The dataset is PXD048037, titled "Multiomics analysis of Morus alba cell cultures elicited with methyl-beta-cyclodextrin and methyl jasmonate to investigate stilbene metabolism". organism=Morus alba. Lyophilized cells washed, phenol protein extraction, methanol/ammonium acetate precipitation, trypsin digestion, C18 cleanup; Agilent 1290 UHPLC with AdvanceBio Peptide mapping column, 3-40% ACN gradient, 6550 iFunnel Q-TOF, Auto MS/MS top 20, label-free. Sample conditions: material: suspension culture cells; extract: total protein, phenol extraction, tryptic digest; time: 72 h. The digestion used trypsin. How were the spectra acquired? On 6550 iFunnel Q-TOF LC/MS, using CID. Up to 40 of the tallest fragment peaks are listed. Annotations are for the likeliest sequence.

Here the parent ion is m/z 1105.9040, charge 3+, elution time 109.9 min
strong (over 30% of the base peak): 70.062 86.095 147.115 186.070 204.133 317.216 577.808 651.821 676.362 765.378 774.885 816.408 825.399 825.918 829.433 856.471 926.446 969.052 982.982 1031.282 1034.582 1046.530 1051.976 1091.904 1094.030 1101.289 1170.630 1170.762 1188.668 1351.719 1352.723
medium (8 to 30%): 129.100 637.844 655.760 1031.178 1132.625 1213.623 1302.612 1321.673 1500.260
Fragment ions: no assignments
Potential peptides: no peptide assigned
Observed mass: 3314.690 Da